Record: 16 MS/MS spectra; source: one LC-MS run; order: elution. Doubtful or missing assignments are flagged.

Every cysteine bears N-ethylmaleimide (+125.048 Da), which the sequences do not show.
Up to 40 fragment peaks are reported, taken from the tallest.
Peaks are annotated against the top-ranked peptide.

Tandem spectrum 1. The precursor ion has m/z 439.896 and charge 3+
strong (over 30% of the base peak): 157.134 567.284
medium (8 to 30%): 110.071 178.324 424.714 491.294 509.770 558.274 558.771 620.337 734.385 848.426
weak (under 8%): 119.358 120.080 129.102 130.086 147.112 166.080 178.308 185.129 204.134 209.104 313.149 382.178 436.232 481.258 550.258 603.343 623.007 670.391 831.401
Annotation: 129.10 -> y1-18, 130.09 -> y1-17, 147.11 -> y1, 157.13 -> a2, 185.13 -> b2, 424.71 -> y7^2+, 481.26 -> y8^2+, 491.29 -> y4, 509.77 -> y9^2+, 558.27 -> y10-18^2+, 558.77 -> y10-17^2+, 567.28 -> y10^2+, 620.34 -> y5, 734.39 -> y6, 831.40 -> y7-17, 848.43 -> y7
Peptide: AIDGLNNESTRK (confidence 0.99)
Calculated monoisotopic mass: 1316.6684 Da
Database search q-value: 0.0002

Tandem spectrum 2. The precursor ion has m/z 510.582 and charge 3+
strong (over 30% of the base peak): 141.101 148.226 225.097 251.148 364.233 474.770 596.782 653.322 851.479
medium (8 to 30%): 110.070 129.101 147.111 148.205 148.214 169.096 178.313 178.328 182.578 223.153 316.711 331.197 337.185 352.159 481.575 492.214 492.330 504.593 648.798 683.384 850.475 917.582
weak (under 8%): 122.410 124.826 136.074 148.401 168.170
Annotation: 110.07 -> imm(H), 129.10 -> y1-18, 147.11 -> y1, 225.10 -> b2, 331.20 -> y3, 596.78 -> y10^2+, 648.80 -> b11^2+, 653.32 -> y11^2+
Peptide: SHIADRDEQFPSK (confidence 0.90)
Calculated monoisotopic mass: 1528.7270 Da
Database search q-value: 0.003
Taxon: Rhodotorula toruloides

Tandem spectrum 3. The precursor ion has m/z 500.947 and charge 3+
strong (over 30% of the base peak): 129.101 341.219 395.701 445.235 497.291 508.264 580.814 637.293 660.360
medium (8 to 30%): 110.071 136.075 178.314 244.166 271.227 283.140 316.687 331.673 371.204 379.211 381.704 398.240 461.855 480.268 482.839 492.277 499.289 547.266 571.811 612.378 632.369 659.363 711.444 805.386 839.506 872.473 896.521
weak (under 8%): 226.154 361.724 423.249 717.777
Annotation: 110.07 -> imm(H), 129.10 -> y1-18, 226.15 -> y2-18, 244.17 -> y2, 283.14 -> int(PGQ), 331.67 -> b6^2+, 341.22 -> y3, 371.20 -> b3, 395.70 -> b7^2+, 398.24 -> y4, 445.24 -> b8^2+, 480.27 -> a4, 497.29 -> y10^2+, 499.29 -> y5, 508.26 -> b4, 571.81 -> b11-18^2+, 580.81 -> b11^2+, 612.38 -> y6, 711.44 -> y7, 839.51 -> y8, 896.52 -> y9
Peptide: VRDHPGQVLTGPPK (confidence 0.99)
Calculated monoisotopic mass: 1499.8209 Da
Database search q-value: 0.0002

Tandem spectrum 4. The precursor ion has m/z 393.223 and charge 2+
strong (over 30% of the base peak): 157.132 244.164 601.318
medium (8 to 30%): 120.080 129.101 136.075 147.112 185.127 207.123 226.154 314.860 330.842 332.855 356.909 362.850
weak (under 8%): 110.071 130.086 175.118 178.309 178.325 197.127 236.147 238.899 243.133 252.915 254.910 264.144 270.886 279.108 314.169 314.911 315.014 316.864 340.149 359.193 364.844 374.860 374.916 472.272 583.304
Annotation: 129.10 -> y1-18, 130.09 -> y1-17, 147.11 -> y1, 157.13 -> a2, 185.13 -> b2, 226.15 -> y2-18, 243.13 -> int(IE), 244.16 -> y2, 314.17 -> b3, 359.19 -> y3, 472.27 -> y4, 583.30 -> y5-18, 601.32 -> y5
Peptide: AIEIDPK (confidence 0.60) / ALELDPK (confidence 0.35)

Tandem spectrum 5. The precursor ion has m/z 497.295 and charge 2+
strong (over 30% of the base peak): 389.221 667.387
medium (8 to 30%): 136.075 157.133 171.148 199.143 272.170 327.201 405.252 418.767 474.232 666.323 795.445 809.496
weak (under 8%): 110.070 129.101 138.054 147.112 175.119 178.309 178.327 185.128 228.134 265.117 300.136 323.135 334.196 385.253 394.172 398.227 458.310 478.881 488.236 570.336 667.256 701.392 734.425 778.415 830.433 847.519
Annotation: 157.13 -> int(AL-28), 171.15 -> a2, 175.12 -> y1, 185.13 -> int(AL), 199.14 -> b2, 228.13 -> int(VQ), 272.17 -> y2, 327.20 -> b3, 334.20 -> y6^2+, 385.25 -> y3, 398.23 -> y7^2+, 570.34 -> y5, 667.39 -> y6, 778.42 -> y7-17, 795.45 -> y7
Peptide: VVQPNALPR (confidence 0.99)
Calculated monoisotopic mass: 992.5767 Da
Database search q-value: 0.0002

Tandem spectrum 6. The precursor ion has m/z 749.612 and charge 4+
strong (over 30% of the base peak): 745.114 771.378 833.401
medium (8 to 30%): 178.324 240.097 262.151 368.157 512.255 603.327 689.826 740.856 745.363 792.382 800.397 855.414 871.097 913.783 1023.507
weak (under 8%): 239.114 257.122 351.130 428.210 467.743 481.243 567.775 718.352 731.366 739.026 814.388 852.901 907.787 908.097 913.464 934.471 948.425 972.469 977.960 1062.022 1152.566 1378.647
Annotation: 239.11 -> b2-18, 240.10 -> b2-17, 257.12 -> b2, 368.16 -> b3-17, 428.21 -> y7^2+, 481.24 -> b4-17, 512.26 -> y9^2+, 567.78 -> y10-18^2+, 603.33 -> y5, 689.83 -> y12^2+, 718.35 -> y6, 739.03 -> y19^3+, 745.11 -> p-18^4+, 745.36 -> p-18^4+ isotope, 771.38 -> y20^3+, 800.40 -> b14-18^2+, 814.39 -> y21^3+, 833.40 -> y22^3+, 852.90 -> y15^2+, 855.41 -> y7, 871.10 -> y23^3+, 913.78 -> y24^3+, 977.96 -> b17-18^2+, 1023.51 -> y9, 1062.02 -> b19-18^2+, 1152.57 -> y10, 1378.65 -> y12
Peptide: QQQLGEPPRQEPTQPEEPAHDPYAPR (confidence 0.99)
Calculated monoisotopic mass: 2994.4220 Da
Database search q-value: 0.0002
Taxon: Rhodotorula toruloides

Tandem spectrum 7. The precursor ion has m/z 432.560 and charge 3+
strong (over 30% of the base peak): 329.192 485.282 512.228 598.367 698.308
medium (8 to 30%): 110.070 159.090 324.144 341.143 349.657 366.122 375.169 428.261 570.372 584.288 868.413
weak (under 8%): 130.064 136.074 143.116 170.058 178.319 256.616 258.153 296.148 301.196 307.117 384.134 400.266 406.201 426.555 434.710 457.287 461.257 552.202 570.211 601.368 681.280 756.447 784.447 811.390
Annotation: 110.07 -> imm(H), 159.09 -> imm(W), 256.62 -> y3^2+, 258.15 -> b2, 296.15 -> int(WH-28), 301.20 -> a3, 324.14 -> int(WH), 329.19 -> b3, 341.14 -> y4-17^2+, 349.66 -> y4^2+, 366.12 -> int(HC), 375.17 -> y2, 400.27 -> a4, 406.20 -> y5^2+, 426.56 -> p-18^3+, 428.26 -> b4, 434.71 -> y6^2+, 457.29 -> a5, 461.26 -> b8^2+, 485.28 -> b5, 512.23 -> y3, 552.20 -> int(WHC), 570.37 -> a6, 598.37 -> b6, 681.28 -> y4-17, 698.31 -> y4, 756.45 -> a7, 784.45 -> b7, 811.39 -> y5, 868.41 -> y6
Peptide: RTAVGIWHCK (confidence 0.99)
Calculated monoisotopic mass: 1294.6605 Da
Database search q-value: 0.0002
Taxon: Rhodotorula toruloides

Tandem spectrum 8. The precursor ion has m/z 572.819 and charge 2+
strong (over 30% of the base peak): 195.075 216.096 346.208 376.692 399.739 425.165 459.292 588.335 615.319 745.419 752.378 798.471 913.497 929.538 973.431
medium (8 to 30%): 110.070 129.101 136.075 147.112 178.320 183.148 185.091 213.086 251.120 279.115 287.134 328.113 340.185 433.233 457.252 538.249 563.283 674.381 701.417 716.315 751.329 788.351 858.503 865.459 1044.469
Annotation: 216.10 -> b2, 287.13 -> b3, 674.38 -> y6, 745.42 -> y7, 858.50 -> y8, 929.54 -> y9
Peptide: SQALASAIEVR (confidence 0.90)
Calculated monoisotopic mass: 1143.6248 Da
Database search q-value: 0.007

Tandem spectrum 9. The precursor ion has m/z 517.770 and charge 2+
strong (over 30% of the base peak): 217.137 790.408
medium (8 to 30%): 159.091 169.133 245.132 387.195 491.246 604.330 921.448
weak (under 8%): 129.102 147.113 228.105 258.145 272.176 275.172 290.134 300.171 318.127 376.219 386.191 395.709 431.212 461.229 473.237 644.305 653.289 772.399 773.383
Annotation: 129.10 -> y1-18, 147.11 -> y1, 159.09 -> imm(W), 217.14 -> a2, 245.13 -> b2, 258.15 -> y2-17, 272.18 -> int(WI-28), 275.17 -> y2, 290.13 -> int(MW-28), 300.17 -> int(WI), 318.13 -> int(MW), 376.22 -> y3, 387.20 -> y6-17^2+, 395.71 -> y6^2+, 431.21 -> b3, 461.23 -> y7^2+, 473.24 -> y4-18, 491.25 -> y4, 604.33 -> y5, 772.40 -> y6-18, 773.38 -> y6-17, 790.41 -> y6, 921.45 -> y7
Peptide: IMWIDTQK (confidence 0.99)
Calculated monoisotopic mass: 1033.5267 Da
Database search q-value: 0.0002

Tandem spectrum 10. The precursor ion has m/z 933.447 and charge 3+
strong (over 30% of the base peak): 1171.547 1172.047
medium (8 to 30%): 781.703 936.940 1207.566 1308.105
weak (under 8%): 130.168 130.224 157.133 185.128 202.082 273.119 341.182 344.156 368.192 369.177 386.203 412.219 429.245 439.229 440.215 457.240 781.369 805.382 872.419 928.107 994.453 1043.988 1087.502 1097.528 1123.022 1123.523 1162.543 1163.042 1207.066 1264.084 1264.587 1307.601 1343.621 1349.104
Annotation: 157.13 -> a2, 185.13 -> b2, 202.08 -> int(SN), 273.12 -> int(ASN), 344.16 -> int(ASNA), 368.19 -> b4-18, 369.18 -> b4-17, 386.20 -> b4, 429.25 -> a5, 439.23 -> b5-18, 440.22 -> b5-17, 457.24 -> b5, 872.42 -> y14^2+, 936.94 -> y15^2+, 994.45 -> y16^2+, 1043.99 -> y17^2+, 1087.50 -> y18^2+, 1097.53 -> y9, 1123.02 -> y19^2+, 1123.52 -> y19^2+ isotope, 1162.54 -> y20-18^2+, 1163.04 -> y20-17^2+, 1171.55 -> y20^2+, 1172.05 -> y20^2+ isotope, 1207.07 -> y21^2+, 1207.57 -> y21^2+ isotope, 1264.08 -> y22^2+, 1264.59 -> y22^2+ isotope, 1307.60 -> y23^2+, 1308.11 -> y23^2+ isotope
Peptide: LASNAPASVDEPTYREPSTYETMIR (confidence 0.90)
Calculated monoisotopic mass: 2797.3229 Da
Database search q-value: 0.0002
Taxon: Rhodotorula toruloides

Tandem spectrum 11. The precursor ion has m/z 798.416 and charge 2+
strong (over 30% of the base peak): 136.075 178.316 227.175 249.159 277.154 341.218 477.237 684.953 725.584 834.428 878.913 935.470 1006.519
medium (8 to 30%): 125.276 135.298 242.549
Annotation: 136.08 -> imm(Y), 249.16 -> a2, 277.15 -> b2, 477.24 -> b4, 834.43 -> y8, 935.47 -> y9, 1006.52 -> y10
Peptide: YLAELATSSTPLSSR (confidence 0.90)
Calculated monoisotopic mass: 1594.8203 Da
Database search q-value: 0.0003
Taxon: Rhodotorula toruloides

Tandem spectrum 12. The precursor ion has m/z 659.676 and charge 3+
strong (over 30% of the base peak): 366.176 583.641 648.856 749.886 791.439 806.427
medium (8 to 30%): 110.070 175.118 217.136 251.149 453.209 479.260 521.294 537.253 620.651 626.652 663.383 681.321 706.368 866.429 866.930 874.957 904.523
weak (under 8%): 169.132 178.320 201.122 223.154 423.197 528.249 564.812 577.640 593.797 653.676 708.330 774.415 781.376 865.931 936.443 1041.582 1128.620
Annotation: 110.07 -> imm(H), 175.12 -> y1, 201.12 -> a2, 223.15 -> int(HL-28), 251.15 -> int(HL), 366.18 -> b3, 453.21 -> int(HLSD), 479.26 -> b4, 521.29 -> y8^2+, 528.25 -> b10-18^2+, 537.25 -> b10^2+, 564.81 -> y9^2+, 583.64 -> y15^3+, 593.80 -> b11^2+, 626.65 -> y16^3+, 648.86 -> y11^2+, 653.68 -> p-18^3+, 663.38 -> y5, 681.32 -> b6, 706.37 -> y12^2+, 749.89 -> y13^2+, 774.42 -> y6-17, 791.44 -> y6, 806.43 -> y14^2+, 874.96 -> y15^2+, 904.52 -> y7, 936.44 -> b9, 1041.58 -> y8, 1128.62 -> y9
Peptide: VEHLSDPASHIQFLLDR (confidence 0.99)
Calculated monoisotopic mass: 1976.0116 Da
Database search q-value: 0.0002

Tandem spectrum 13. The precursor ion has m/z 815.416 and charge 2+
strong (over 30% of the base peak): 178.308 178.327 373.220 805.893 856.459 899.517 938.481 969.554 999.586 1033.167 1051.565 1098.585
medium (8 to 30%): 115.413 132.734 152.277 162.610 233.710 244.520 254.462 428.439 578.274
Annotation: 856.46 -> y8, 969.55 -> y9, 1098.59 -> y10
Peptide: DLATMELGLSHSLSR (confidence 0.60)

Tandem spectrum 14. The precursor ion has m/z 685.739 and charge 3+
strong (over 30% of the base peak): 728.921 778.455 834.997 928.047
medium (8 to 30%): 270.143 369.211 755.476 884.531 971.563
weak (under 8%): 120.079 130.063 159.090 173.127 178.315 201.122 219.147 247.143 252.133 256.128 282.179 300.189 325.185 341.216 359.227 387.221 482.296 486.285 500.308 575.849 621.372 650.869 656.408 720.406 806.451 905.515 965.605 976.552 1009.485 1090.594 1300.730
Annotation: no assignments
Peptide: none found

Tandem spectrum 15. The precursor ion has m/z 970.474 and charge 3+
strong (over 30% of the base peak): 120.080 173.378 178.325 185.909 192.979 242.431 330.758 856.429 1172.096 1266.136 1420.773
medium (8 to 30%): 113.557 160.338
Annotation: 120.08 -> imm(F), 856.43 -> y7, 1172.10 -> y23^2+, 1266.14 -> y25^2+
Peptide: GSFSSTTSTEDGTGIGLGLATITENLHSR (confidence 0.60)

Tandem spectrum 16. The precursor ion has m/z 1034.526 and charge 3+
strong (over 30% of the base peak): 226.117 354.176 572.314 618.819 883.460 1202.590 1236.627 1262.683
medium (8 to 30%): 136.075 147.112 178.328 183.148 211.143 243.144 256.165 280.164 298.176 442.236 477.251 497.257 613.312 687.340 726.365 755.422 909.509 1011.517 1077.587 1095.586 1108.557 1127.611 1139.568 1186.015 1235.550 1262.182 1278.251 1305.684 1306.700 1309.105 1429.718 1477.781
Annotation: 136.08 -> imm(Y), 147.11 -> y1, 256.17 -> b3, 909.51 -> b10, 1095.59 -> b11, 1202.59 -> y10, 1429.72 -> y12
Peptide: AAILGQQGGIWAQSAGYNLSQEEQNNLIK (confidence 0.60)

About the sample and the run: Organisms in this study: Yarrowia lipolytica and Rhodotorula toruloides. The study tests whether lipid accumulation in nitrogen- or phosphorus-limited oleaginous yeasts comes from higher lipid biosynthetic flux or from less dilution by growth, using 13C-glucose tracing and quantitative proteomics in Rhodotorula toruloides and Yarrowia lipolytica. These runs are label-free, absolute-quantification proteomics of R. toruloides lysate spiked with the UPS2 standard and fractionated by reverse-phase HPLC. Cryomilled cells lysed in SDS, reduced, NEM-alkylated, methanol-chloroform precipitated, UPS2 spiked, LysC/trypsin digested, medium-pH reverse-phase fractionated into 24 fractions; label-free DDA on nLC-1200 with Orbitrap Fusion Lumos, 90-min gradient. Conditions of this sample: strain: IFO0880; material: cells; method: label-free data-dependent acquisition, Orbitrap Fusion Lumos. Digestion: trypsin. Fragmentation used: HCD.